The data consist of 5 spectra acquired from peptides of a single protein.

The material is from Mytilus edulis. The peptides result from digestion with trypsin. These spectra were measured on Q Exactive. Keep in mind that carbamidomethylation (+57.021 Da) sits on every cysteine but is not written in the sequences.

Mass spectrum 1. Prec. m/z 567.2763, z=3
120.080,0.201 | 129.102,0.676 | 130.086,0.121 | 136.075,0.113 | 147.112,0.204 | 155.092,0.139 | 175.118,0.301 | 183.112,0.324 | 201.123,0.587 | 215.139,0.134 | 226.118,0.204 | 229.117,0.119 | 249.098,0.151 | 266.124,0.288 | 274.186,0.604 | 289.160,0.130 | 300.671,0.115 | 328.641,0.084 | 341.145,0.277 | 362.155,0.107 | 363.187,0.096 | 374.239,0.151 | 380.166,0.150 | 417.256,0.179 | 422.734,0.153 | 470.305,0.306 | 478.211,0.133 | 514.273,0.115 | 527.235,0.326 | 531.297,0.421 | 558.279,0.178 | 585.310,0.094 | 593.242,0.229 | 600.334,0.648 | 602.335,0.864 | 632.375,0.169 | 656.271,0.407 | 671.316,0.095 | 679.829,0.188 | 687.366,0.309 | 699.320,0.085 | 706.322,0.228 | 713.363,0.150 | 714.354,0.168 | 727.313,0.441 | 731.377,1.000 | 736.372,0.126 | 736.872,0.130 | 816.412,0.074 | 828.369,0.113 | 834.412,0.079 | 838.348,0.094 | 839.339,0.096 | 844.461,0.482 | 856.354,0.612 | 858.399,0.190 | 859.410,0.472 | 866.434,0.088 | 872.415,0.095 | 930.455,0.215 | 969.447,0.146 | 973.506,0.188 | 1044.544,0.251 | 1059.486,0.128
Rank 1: HQNFEAELEANKNR 99%
Ion assignments:
120.080	immonium F
175.118	y1
249.098	b2-17
266.124	b2
289.160	y2
328.641	b5^2+
362.155	b3-18
380.166	b3
417.256	y3
422.734	y7^2+
514.273	y4-17
527.235	b4
531.297	y4
585.310	y5-17
602.335	y5
656.271	b5
699.320	a6
713.363	y6-18
714.354	y6-17
727.313	b6
731.377	y6
838.348	b7-18
844.461	y7
856.354	b7
969.447	b8
973.506	y8
1044.544	y9
Probable second peptide in the scan: EVLGNKENESPENIK, charge 3, m/z 567.29; its peaks: y1 147.112, b2 229.117, y3 374.239, y5 600.334, y6 687.366, y7 816.412, y8 930.455, y9 1059.486

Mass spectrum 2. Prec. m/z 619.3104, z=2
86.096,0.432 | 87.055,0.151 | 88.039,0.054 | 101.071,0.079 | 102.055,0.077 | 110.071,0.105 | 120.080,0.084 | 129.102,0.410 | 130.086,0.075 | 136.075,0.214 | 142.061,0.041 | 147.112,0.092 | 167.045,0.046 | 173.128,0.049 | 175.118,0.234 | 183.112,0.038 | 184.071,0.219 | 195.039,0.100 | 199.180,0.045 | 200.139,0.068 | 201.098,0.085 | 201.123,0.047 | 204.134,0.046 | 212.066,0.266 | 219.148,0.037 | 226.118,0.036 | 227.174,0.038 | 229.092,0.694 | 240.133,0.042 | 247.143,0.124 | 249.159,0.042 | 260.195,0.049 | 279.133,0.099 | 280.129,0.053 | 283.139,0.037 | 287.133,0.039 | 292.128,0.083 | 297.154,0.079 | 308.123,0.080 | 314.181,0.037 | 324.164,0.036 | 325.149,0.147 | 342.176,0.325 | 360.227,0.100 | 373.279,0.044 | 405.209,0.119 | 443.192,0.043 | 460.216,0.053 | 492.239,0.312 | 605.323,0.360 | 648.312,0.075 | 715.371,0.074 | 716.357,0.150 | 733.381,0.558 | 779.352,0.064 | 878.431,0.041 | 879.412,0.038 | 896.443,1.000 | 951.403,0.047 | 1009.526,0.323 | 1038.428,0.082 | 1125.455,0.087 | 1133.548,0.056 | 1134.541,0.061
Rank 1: NNLYQLSTER 99%
Ion assignments:
86.096	immonium L/I
87.055	a1
101.071	immonium Q
102.055	immonium E
136.075	immonium Y
173.128	internal-LS-28
175.118	y1
183.112	internal-LS-18
201.098	a2
201.123	internal-LS
212.066	b2-17
229.092	b2
287.133	y2-17
292.128	internal-YQ
314.181	a3
324.164	b3-18
325.149	b3-17
342.176	b3
405.209	y3
492.239	y4
605.323	y5
715.371	y6-18
716.357	y6-17
733.381	y6
878.431	y7-18
879.412	y7-17
896.443	y7
1009.526	y8

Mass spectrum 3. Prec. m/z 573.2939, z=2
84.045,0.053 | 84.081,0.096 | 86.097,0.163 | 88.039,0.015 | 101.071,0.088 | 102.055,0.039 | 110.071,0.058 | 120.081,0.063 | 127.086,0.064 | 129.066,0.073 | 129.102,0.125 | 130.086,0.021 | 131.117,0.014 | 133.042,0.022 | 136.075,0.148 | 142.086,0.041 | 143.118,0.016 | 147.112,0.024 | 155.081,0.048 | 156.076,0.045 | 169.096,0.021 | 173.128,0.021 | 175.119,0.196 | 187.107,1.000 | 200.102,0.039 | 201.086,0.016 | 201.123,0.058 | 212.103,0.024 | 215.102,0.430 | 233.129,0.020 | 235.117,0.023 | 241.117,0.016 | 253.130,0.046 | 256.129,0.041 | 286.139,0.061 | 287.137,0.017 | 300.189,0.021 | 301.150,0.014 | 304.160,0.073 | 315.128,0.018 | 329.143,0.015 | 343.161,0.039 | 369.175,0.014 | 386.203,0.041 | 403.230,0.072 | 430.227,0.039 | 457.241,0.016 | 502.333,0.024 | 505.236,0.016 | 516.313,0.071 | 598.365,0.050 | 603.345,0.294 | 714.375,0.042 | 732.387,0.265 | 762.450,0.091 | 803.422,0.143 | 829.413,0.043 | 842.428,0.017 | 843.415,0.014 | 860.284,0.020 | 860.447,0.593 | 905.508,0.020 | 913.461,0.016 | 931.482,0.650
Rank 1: DVAGAESLVER 99%
Ion assignments:
84.045	immonium E-18
86.097	immonium L/I
88.039	a1
101.071	internal-AG-28
102.055	immonium E
129.066	internal-AG
173.128	internal-SL-28
175.119	y1
187.107	a2
200.102	internal-AGA
201.086	internal-AE
201.123	internal-SL
215.102	b2
286.139	b3
287.137	y2-17
300.189	internal-SLV
304.160	y2
329.143	internal-AGAE
343.161	b4
386.203	y3-17
403.230	y3
457.241	y9-18^2+
516.313	y4
603.345	y5
714.375	y6-18
732.387	y6
803.422	y7
842.428	b9
843.415	y8-17
860.447	y8
931.482	y9

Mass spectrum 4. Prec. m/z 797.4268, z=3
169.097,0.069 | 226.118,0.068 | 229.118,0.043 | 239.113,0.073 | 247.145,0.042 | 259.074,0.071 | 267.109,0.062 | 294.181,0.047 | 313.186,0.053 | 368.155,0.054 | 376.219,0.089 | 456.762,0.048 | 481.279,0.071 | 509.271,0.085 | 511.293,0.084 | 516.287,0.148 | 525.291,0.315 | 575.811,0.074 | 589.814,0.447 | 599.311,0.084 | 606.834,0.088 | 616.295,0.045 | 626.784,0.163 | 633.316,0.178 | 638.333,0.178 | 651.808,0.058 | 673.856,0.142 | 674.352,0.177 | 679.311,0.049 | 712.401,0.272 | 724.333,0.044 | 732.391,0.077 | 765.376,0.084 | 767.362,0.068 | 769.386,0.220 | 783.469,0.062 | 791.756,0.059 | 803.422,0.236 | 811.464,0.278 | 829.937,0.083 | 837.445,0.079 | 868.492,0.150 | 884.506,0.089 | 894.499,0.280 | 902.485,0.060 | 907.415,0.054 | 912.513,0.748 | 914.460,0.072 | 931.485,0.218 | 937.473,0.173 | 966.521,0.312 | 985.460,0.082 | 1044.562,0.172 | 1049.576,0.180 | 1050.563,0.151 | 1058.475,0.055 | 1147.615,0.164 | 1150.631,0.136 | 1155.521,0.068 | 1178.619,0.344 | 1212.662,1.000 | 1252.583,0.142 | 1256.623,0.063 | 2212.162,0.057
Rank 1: RLEAELVTHEPAIQAVQETGAK 99%
Ion assignments:
169.097	internal-PA
239.113	internal-TH
267.109	internal-HE
313.186	internal-AIQ
368.155	internal-THE
376.219	y4
456.762	b8^2+
481.279	internal-PAIQA
516.287	b9-18^2+
525.291	b9^2+
589.814	b10^2+
599.311	b5
606.834	y12^2+
616.295	y6-17
633.316	y6
638.333	b11^2+
673.856	b12^2+
674.352	b12^2+ isotope
712.401	b6
732.391	y7
783.469	a7
791.756	precursor-17^3+
803.422	y8
811.464	b7
829.937	b15^2+
894.499	b8-18
912.513	b8
914.460	y9-17
931.485	y9
1044.562	y10
1049.576	b9
1178.619	b10
1212.662	y12

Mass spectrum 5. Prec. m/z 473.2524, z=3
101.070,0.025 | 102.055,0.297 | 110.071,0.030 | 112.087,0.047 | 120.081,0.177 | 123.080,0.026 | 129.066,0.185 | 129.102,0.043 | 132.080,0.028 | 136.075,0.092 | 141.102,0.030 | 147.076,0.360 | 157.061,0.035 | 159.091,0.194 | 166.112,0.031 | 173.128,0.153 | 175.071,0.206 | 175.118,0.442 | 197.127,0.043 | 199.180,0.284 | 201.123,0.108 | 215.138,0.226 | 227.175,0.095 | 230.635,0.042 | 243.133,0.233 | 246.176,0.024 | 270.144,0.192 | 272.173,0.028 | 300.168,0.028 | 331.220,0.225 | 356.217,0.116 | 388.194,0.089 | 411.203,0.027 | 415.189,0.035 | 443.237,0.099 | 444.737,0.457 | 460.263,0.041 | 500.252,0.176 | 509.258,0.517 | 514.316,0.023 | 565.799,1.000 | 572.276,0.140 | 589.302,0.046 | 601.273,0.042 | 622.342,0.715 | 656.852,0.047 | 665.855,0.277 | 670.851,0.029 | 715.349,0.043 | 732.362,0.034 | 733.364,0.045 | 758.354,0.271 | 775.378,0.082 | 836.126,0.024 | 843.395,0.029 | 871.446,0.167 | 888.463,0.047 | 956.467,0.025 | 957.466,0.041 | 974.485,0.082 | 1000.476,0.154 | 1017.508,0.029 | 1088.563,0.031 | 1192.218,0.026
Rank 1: SSLLELWEERR 99%
Ion assignments:
102.055	immonium E
112.087	immonium R-17
147.076	a2
157.061	b2-18
159.091	immonium W
166.112	y2^2+
173.128	internal-SL-28
175.071	b2
175.118	y1
199.180	internal-LL-28
201.123	internal-SL
215.138	internal-LE-28
227.175	internal-LL
230.635	y3^2+
243.133	internal-LE
270.144	b3-18
272.173	internal-LW-28
300.168	internal-LW
331.220	y2
356.217	internal-LLE
388.194	y5^2+
415.189	internal-EER
443.237	y3-17
444.737	y6^2+
460.263	y3
500.252	y7-18^2+
509.258	y7^2+
565.799	y8^2+
572.276	y4-17
589.302	y4
601.273	internal-WEER
622.342	y9^2+
656.852	y10-18^2+
665.855	y10^2+
758.354	y5-17
775.378	y5
871.446	y6-17
888.463	y6
1000.476	y7-17
1017.508	y7

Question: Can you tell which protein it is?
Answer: SPTA (MEDL_68691, A0A8S3VPY6).